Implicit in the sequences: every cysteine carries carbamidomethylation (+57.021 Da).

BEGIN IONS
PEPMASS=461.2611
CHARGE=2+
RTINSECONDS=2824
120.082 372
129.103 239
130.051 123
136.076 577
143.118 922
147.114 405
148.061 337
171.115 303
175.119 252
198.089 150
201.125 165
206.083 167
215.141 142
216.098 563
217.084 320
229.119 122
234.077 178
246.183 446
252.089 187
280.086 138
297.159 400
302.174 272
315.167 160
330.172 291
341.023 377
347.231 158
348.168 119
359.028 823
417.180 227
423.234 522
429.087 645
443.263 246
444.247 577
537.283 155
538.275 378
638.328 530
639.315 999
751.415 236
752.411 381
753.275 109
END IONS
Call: GLITNTFR (high, 98%)
Calculated monoisotopic mass: 920.5080 Da | Backbone bonds with an ion: 5 of 7 | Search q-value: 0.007 | Species: Aspergillus oryzae
Peaks accounted for: 120.082 [F immonium], 143.118 [a2], 171.115 [b2], 175.119 [y1], 423.234 [y3], 537.283 [y4], 638.328 [y5], 751.415 [y6]

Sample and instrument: Species in the dataset: Lathyrus oleraceus and Aspergillus oryzae RIB40. Sample details: material: aqueous extract of colonized pea; time: 7 days; medium: whole yellow pea (solid-state fermentation). Proteins were cut into peptides with trypsin. Measurements were performed with Orbitrap Exploris 480 as the instrument.